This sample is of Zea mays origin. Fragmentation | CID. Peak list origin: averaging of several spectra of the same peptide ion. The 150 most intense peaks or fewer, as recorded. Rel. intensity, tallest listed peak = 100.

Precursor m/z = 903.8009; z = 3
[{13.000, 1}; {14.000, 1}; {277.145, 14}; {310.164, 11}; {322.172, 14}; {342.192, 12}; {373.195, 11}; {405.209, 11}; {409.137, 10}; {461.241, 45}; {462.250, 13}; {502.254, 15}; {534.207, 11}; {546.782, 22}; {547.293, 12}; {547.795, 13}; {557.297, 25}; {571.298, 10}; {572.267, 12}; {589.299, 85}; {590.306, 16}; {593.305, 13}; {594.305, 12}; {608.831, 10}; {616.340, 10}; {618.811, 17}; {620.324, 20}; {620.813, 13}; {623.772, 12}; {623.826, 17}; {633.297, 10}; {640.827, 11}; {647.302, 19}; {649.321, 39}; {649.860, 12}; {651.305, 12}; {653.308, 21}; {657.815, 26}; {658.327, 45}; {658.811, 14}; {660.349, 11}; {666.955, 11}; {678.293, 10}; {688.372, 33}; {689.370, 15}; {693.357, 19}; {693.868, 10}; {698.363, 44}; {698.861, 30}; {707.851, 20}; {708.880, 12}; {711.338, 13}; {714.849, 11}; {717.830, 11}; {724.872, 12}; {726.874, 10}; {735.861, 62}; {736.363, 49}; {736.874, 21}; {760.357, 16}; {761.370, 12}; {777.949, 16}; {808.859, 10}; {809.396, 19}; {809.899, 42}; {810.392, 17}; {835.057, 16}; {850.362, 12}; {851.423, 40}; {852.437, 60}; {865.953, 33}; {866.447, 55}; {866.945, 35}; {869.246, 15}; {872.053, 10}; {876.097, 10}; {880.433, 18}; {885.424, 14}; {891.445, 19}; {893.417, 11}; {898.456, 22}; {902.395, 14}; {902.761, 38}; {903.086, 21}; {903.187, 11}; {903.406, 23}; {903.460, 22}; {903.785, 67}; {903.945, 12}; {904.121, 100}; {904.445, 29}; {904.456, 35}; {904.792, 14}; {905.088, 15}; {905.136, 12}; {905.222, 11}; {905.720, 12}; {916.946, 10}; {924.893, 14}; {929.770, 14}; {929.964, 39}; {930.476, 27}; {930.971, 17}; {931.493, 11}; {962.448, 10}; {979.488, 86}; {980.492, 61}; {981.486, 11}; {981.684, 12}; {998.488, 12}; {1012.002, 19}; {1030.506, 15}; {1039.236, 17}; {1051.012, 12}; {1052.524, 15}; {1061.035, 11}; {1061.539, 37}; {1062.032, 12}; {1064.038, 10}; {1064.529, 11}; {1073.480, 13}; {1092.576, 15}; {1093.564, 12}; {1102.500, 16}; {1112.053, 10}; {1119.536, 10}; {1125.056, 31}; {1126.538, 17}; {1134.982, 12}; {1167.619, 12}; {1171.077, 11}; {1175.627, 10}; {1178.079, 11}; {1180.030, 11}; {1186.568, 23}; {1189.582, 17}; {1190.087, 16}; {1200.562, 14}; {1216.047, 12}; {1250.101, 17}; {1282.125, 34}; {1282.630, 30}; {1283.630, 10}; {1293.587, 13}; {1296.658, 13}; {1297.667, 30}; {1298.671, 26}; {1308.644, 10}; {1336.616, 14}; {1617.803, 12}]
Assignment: VLSSDRPLTESEVGFLQYVQQWK 99%
Modified residues: none | Formula: C123H189N31O38 | Calculated monoisotopic mass: 2708.3810 Da | Share of listed intensity explained: 50%
Marked peaks:
405.209,internal-LQY
461.241,y(3)+
462.250,y(3)+ iso1
502.254,b(5)+
546.782,y(8)++
571.298,y(4)-H2O+
572.267,y(4)-NH3+
589.299,y(4)+
590.306,y(4)+ iso1
593.305,b(11)++
620.324,y(9)++
649.321,b(12)-NH3++
657.815,b(12)++
658.327,b(6)+
688.372,y(5)+
689.370,y(5)+ iso1
698.363,y(11)++
698.861,y(11)++ iso1
726.874,b(14)-H2O++
735.861,b(14)++
736.363,b(14)++ iso1
736.874,b(14)++ iso2
809.396,b(15)++
851.423,y(6)+
865.953,b(16)++
866.447,b(16)++ iso1
866.945,b(16)++ iso2
903.785,parent+++
904.121,parent+++ iso1
904.445,parent+++ iso2
904.456,parent+++ iso2
904.792,parent+++ iso3
929.964,b(17)++
930.476,b(17)++ iso1
930.971,b(17)++ iso2
962.448,y(7)-NH3+
979.488,y(7)+
980.492,y(7)+ iso1
981.486,y(7)+ iso2
1052.524,b(19)-NH3++
1061.035,b(19)++
1092.576,y(8)+
1093.564,y(8)+ iso1
1125.056,b(20)++
1167.619,b(11)-H2O+
1282.125,b(22)++
1282.630,b(22)++ iso1
1296.658,y(10)+
1617.803,b(15)+